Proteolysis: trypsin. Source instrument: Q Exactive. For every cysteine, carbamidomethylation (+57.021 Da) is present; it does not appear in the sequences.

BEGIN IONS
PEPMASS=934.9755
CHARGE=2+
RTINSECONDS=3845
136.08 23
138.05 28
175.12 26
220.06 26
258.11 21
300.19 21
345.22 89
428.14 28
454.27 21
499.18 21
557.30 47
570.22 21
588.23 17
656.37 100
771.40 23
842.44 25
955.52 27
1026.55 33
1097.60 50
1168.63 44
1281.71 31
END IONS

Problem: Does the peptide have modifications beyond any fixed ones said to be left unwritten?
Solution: No, there is none to report.

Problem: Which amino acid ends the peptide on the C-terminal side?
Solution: It is arginine (R).

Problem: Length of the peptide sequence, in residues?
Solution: 20 residues in total.

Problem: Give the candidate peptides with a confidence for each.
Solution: ADGSDAALAAALADVPDLGR (prob. 99%)

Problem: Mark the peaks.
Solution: 175.12: y_1, 258.11: internal DAA, 345.22: y_3, 428.14: b_5-H2O, 499.18: b_6-H2O, 557.30: y_5, 570.22: b_7-H2O, 588.23: b_7, 656.37: y_6, 771.40: y_7, 842.44: y_8, 955.52: y_9, 1026.55: y_10, 1097.60: y_11, 1168.63: y_12, 1281.71: y_13

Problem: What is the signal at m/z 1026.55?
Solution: The m/z 1026.55 peak is y_10, meaning the last 10 residues (ALADVPDLGR), charge 1+.

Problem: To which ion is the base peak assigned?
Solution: At m/z 656.37 the ion is y_6, which denotes the last 6 residues (VPDLGR), charge 1+.